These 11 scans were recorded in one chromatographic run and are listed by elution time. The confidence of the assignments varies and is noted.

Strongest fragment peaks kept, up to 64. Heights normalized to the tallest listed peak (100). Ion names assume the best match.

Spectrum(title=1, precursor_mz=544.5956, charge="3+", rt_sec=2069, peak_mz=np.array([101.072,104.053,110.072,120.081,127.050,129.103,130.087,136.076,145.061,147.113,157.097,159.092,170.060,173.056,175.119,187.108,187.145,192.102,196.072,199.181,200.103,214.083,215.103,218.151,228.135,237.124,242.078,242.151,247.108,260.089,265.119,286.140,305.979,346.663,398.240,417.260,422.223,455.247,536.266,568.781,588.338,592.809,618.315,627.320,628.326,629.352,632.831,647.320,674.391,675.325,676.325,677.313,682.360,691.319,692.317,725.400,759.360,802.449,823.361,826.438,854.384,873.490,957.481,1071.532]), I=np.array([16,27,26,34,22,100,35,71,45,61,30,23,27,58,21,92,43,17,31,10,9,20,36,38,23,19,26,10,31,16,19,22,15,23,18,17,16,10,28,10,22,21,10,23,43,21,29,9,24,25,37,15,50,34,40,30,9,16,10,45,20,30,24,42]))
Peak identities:
- 147.113: y1
- 218.151: y2
- 588.338: y5
- 725.400: y6
- 826.438: y7
- 957.481: y8
- 1071.532: y9
- 536.266: y9(2+)
- 592.809: y10(2+)
- 173.056: b2
- 260.089: b3
- 129.103: y1-H2O
- 130.087: y1-NH3
- 242.078: b3-H2O
- 145.061: a2
- 101.072: Q immonium
- 104.053: M immonium
- 110.072: H immonium
Possible peptides:
1. N[Deamidated]GSSTINMTHEQIAK: probable, 90%
Molecular formula: C66H110N20O26S; Calculated mass: 1630.7621 Da; Explained intensity: 36%; Backbone bonds with an ion: 10 of 14; Residues the ladder does not order: N1-G2, S4-T5, E11-I13

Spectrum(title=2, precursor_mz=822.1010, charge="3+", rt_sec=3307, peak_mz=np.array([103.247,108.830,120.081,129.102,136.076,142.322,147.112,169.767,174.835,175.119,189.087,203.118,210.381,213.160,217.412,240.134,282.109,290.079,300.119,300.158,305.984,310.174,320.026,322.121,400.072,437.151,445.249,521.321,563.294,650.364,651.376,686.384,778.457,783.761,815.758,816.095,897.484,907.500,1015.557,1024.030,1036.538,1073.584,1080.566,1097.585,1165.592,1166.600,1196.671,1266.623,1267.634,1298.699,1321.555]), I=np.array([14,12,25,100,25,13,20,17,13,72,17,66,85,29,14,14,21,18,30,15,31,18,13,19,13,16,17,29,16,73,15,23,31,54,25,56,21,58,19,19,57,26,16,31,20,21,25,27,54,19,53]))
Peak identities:
- 175.119: y1
- 521.321: y4
- 650.364: y5
- 778.457: y6
- 907.500: y7
- 1036.538: y8
- 1165.592: y9
- 1266.623: y10
- 686.384: b6
- 897.484: b8
- 1097.585: b10
- 1196.671: b11
- 1080.566: b19(2+)
- 445.249: y7-H2O(2+)
- 300.119: b3-H2O
- 189.087: a2
- 815.758: parent-NH3(3+)
- 120.081: F immonium
- 816.095: parent-NH3(3+) isotope
- 1166.600: y9 isotope
- 1267.634: y10 isotope
Possible peptides:
1. DTTVLRPNISVTEEEKEAFKR with an M+2 precursor: secure, 98%
Molecular formula: C106H176N30O37; Calculated mass: 2461.2813 Da; Explained intensity: 47%; Backbone bonds with an ion: 12 of 20; Residues the ladder does not order: D1-R6, P7-N8, I9-S10, A18-F19

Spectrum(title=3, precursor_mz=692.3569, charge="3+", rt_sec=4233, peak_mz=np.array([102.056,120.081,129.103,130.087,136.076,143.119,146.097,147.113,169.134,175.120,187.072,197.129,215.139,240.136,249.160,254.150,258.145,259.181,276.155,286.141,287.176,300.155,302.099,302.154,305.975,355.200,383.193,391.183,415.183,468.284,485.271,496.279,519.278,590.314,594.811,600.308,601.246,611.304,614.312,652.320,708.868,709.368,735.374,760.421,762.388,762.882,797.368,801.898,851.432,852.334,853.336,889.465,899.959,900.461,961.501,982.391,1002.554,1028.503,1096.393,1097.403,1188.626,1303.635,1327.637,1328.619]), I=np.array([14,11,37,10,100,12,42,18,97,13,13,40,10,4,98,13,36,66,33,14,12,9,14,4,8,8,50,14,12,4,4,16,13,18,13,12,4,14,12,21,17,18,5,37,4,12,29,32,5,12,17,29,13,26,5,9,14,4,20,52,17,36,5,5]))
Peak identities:
- 147.113: y1
- 276.155: y2
- 391.183: y3
- 519.278: y4
- 590.314: y5
- 760.421: y7
- 889.465: y8
- 1002.554: y9
- 1188.626: y11
- 594.811: y11(2+)
- 1303.635: y12
- 652.320: y12(2+)
- 708.868: y13(2+)
- 801.898: y15(2+)
- 851.432: y16(2+)
- 899.959: y17(2+)
- 600.308: y17(3+)
- 900.461: b17(2+)
- 129.103: y1-H2O
- 130.087: y1-NH3
- 258.145: y2-H2O
- 249.160: a2
- 169.134: internal PV-CO
- 187.072: internal GE
- 197.129: internal PV
- 254.150: internal PVG
- 286.141: internal VGE
- 300.155: internal GEI
- 302.099: internal N[Deamidated]GE
- 383.193: internal PVGE
- 415.183: internal GEIN[Deamidated]
- 496.279: internal PVGEI
- 611.304: internal PVGEIN[Deamidated]
- 102.056: E immonium
- 136.076: Y immonium
- 709.368: y13(2+) isotope
Possible peptides:
1. YIPVGEIN[Deamidated]GEIEGLAKDEK: secure, 99%
Molecular formula: C92H147N21O33; Calculated mass: 2074.0470 Da; Explained intensity: 71%; Backbone bonds with an ion: 14 of 18; Residues the ladder does not order: Y1-I2, G5-E6, G9-E10, G13-L14

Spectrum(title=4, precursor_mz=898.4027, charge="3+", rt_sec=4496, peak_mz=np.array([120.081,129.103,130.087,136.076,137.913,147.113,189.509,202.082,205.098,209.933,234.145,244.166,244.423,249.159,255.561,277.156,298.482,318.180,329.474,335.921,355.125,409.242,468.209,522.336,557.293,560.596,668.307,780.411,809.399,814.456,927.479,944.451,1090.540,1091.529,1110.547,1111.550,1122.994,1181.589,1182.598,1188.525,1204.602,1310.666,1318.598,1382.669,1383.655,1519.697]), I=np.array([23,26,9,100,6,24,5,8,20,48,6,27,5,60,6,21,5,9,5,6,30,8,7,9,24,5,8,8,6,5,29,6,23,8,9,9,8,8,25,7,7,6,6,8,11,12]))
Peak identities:
- 147.113: y1
- 244.166: y2
- 557.293: y5
- 1090.540: y9
- 1382.669: y11
- 205.098: b2
- 318.180: b3
- 129.103: y1-H2O
- 130.087: y1-NH3
- 120.081: F immonium
- 136.076: Y immonium
Possible peptides:
1. FGIMN[Deamidated]TNEDSSIYEFEEKPSEPK with an M+1 precursor: uncertain, 45%
2. FGIMNTN[Deamidated]EDSSIYEFEEKPSEPK with an M+1 precursor: uncertain, 40%

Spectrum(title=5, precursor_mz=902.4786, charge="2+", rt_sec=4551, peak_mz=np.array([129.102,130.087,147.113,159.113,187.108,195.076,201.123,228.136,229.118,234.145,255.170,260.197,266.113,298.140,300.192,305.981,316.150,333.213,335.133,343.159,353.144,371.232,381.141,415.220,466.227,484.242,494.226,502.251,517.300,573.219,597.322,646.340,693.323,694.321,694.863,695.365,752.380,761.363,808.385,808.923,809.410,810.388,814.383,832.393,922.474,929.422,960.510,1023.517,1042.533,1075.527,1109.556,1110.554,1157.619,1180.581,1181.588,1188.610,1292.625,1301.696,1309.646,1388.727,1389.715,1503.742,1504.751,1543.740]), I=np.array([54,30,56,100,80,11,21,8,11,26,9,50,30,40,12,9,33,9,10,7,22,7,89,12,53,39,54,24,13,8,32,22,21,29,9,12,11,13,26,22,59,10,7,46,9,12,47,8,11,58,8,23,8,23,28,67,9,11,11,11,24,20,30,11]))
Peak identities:
- 147.113: y1
- 260.197: y2
- 517.300: y4
- 646.340: y5
- 761.363: y6
- 960.510: y8
- 1075.527: y9
- 1188.610: y10
- 1301.696: y11
- 1388.727: y12
- 694.863: y12(2+)
- 1503.742: y13
- 752.380: y13(2+)
- 808.923: y14(2+)
- 187.108: b2
- 300.192: b3
- 415.220: b4
- 502.251: b5
- 1543.740: b14
- 129.102: y1-H2O
- 130.087: y1-NH3
- 371.232: y3-H2O
- 484.242: b5-H2O
- 597.322: b6-H2O
- 159.113: a2
- 201.123: internal SI
- 229.118: internal ID
- 298.140: internal IDS-H2O
- 316.150: internal IDS
- 695.365: y12(2+) isotope
- 1504.751: y13 isotope
Possible peptides:
1. SVIDSILDKADEQEIK with an M+1 precursor: secure, 99%
Molecular formula: C77H131N19O30; Calculated mass: 1801.9309 Da; Explained intensity: 57%; Backbone bonds with an ion: 12 of 15; Residues the ladder does not order: S1-V2, K9-A10, Q13-E14

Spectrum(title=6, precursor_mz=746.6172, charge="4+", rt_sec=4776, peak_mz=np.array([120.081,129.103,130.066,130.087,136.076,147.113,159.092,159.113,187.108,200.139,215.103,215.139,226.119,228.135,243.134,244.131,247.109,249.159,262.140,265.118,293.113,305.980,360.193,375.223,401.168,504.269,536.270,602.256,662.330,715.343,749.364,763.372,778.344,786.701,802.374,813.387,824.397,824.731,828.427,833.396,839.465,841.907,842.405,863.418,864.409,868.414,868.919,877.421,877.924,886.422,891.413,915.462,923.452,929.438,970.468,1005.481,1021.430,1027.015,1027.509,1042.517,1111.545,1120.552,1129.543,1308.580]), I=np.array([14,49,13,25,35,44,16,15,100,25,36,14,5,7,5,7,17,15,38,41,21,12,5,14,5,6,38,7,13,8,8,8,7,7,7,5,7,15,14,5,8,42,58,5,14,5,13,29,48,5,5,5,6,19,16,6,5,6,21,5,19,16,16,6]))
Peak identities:
- 147.113: y1
- 262.140: y2
- 375.223: y3
- 504.269: y4
- 662.330: y6
- 749.364: y7
- 863.418: y8
- 813.387: y15(2+)
- 841.907: y16(2+)
- 877.421: y17(2+)
- 970.468: y19(2+)
- 1027.015: y20(2+)
- 215.103: b2
- 929.438: b8
- 1042.517: b9
- 1129.543: b10
- 129.103: y1-H2O
- 130.087: y1-NH3
- 244.131: y2-H2O
- 833.396: y16-NH3(2+)
- 868.414: y17-H2O(2+)
- 868.919: y17-NH3(2+)
- 1111.545: b10-H2O
- 187.108: a2
- 200.139: internal IN-CO
- 215.139: internal EI-CO
- 228.135: internal IN
- 243.134: internal EI
- 401.168: internal IGDD
- 136.076: Y immonium
- 159.092: W immonium
- 842.405: y16(2+) isotope
- 877.924: y17(2+) isotope
- 1027.509: y20(2+) isotope
Possible peptides:
1. DVIGDDKWLSVAGTGDRGYINSSAEIDK with an M+2 precursor: secure, 98%
Molecular formula: C128H201N35O47; Calculated mass: 2980.4414 Da; Explained intensity: 68%; Backbone bonds with an ion: 14 of 27; Residues the ladder does not order: D1-V2, I3-W8, T14-I20, S23-A24

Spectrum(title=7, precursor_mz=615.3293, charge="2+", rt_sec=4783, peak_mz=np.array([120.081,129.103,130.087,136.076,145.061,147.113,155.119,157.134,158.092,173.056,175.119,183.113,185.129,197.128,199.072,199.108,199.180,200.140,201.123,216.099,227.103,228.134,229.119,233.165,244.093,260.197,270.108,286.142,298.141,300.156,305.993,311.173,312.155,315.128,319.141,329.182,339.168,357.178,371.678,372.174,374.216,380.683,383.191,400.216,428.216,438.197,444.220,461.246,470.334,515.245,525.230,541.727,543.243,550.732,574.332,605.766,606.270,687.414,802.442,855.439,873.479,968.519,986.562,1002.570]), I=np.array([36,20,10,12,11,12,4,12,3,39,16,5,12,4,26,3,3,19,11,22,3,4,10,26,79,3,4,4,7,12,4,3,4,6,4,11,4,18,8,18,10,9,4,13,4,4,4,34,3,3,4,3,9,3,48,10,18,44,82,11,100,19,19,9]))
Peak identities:
- 175.119: y1
- 374.216: y4
- 461.246: y5
- 574.332: y6
- 687.414: y7
- 802.442: y8
- 873.479: y9
- 986.562: y10
- 173.056: b2
- 244.093: b3
- 357.178: b4
- 428.216: b5
- 543.243: b6
- 158.092: y1-NH3
- 444.220: y5-NH3
- 339.168: b4-H2O
- 525.230: b6-H2O
- 145.061: a2
- 216.099: a3
- 329.182: a4
- 515.245: a6
- 157.134: internal AL-CO
- 183.113: internal IS-H2O
- 185.129: internal AL
- 201.123: internal IS
- 229.119: internal DI
- 300.156: internal LAD
Possible peptides:
1. N[Deamidated]GALADIISAGAR: secure, 99%
Molecular formula: C51H88N16O19; Calculated mass: 1228.6412 Da; Explained intensity: 64%; Backbone bonds with an ion: 9 of 12; Residues the ladder does not order: N1-G2, A10-A12

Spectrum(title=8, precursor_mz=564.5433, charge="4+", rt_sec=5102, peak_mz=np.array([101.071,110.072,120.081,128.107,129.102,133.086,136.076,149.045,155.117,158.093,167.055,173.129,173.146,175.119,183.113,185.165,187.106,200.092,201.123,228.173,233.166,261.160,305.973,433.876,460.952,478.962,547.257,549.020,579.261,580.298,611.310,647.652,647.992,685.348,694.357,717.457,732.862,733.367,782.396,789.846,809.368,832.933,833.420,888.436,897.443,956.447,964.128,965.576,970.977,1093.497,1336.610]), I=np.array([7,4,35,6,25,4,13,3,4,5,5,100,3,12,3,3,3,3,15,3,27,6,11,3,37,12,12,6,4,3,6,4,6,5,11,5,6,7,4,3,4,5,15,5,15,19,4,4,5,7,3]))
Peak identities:
- 175.119: y1
- 694.357: y5
- 809.368: y6
- 956.447: y7
- 1093.497: y8
- 547.257: y8(2+)
- 611.310: y9(2+)
- 1336.610: y10
- 732.862: y11(2+)
- 782.396: y12(2+)
- 832.933: y13(2+)
- 897.443: y14(2+)
- 970.977: y15(2+)
- 647.652: y15(3+)
- 685.348: y16(3+)
- 201.123: b2
- 158.093: y1-NH3
- 888.436: y14-H2O(2+)
- 183.113: b2-H2O
- 173.129: a2
- 233.166: internal LF-CO
- 261.160: internal LF
- 110.072: H immonium
- 120.081: F immonium
- 136.076: Y immonium
- 647.992: y15(3+) isotope
- 733.367: y11(2+) isotope
Possible peptides:
1. TVLFETVKDKHFDNYIER with an M+1 precursor: secure, 99%
Molecular formula: C103H156N26O31; Calculated mass: 2253.1430 Da; Explained intensity: 66%; Backbone bonds with an ion: 13 of 17; Residues the ladder does not order: T1-V2, N14-E17

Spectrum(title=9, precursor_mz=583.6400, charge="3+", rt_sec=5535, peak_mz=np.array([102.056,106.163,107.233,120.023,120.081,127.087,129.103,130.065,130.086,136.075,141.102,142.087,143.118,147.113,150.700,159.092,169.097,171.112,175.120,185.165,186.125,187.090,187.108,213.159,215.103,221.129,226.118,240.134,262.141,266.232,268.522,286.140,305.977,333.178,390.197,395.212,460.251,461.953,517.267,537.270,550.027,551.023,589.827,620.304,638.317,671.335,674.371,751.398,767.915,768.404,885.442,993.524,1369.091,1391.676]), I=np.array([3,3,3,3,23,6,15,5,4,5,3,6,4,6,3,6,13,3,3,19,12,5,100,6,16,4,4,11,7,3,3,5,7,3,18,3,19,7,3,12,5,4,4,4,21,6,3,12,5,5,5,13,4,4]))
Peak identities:
- 147.113: y1
- 262.141: y2
- 333.178: y3
- 390.197: y4
- 537.270: y5
- 638.317: y6
- 751.398: y7
- 993.524: y9
- 589.827: y10(2+)
- 767.915: y14(2+)
- 215.103: b2
- 885.442: b8
- 129.103: y1-H2O
- 130.086: y1-NH3
- 187.090: y4-NH3(2+)
- 620.304: y6-H2O
- 187.108: a2
- 143.118: internal GL-CO
- 171.112: internal GL
- 286.140: internal DGL
- 102.056: E immonium
- 120.081: F immonium
Possible peptides:
1. DVDGLAK[Carbamidomethyl]ELITFGADK: favoured, 70%

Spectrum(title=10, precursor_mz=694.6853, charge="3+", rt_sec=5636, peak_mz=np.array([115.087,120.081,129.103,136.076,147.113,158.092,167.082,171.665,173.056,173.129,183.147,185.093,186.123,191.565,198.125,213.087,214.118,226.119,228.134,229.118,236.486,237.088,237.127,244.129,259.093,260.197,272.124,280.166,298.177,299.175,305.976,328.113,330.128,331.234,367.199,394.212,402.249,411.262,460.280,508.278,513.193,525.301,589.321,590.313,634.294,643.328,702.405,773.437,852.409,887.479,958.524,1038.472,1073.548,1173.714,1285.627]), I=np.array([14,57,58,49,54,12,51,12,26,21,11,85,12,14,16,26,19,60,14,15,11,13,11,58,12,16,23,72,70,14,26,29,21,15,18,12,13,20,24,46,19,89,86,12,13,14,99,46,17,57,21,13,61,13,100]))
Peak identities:
- 147.113: y1
- 260.197: y2
- 331.234: y3
- 460.280: y4
- 589.321: y5
- 702.405: y6
- 773.437: y7
- 887.479: y8
- 958.524: y9
- 1073.548: y10
- 1285.627: y12
- 173.056: b2
- 272.124: b3
- 129.103: y1-H2O
- 244.129: a3
- 280.166: internal PSI-H2O
- 298.177: internal PSI
- 328.113: internal PDD
- 330.128: internal EEA
- 411.262: internal PSIL
- 513.193: internal PDDAN
- 525.301: internal PSILN
Possible peptides:
1. DGVPSILNPDDANALEEALK with an M+1 precursor: secure, 98%
Molecular formula: C89H145N23O34; Calculated mass: 2080.0324 Da; Explained intensity: 59%; Backbone bonds with an ion: 13 of 19; Residues the ladder does not order: D1-G2, P4-N8, P9-D10

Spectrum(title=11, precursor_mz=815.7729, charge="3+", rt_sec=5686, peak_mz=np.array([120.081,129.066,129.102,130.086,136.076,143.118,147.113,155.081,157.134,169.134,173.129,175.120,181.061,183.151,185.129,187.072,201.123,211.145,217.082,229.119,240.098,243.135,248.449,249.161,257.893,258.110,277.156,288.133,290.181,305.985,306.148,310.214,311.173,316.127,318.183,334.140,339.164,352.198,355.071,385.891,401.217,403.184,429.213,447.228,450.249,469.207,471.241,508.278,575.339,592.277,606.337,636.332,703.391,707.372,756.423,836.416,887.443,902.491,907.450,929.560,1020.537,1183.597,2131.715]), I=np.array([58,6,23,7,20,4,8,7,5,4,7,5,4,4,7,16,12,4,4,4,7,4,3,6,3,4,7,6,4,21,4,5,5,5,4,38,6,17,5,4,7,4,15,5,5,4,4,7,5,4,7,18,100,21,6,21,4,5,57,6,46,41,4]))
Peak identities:
- 175.120: y1
- 450.249: y4
- 606.337: y6
- 703.391: y7
- 352.198: y7(2+)
- 929.560: y9
- 201.123: b2
- 403.184: b4
- 1183.597: b11-NH3
- 173.129: a2
- 311.173: internal PGVG
- 120.081: F immonium
Possible peptides:
1. ISSDIDEIKQADSLILPGVGAFR with an M+1 precursor: probable, 90%
Molecular formula: C108H178N28O36; Calculated mass: 2443.2959 Da; Explained intensity: 35%; Backbone bonds with an ion: 7 of 22; Residues the ladder does not order: I1-S2, S3-D4, I5-L14, G18-V19, G20-F22

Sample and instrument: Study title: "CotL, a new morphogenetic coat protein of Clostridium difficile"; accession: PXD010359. The analysed material came from Clostridioides difficile 630. The sample: strain: 630; material: spores; extract: total spore proteins, urea 8 M. Digested with trypsin. Spectra from Q Exactive HF, fragmentation method HCD.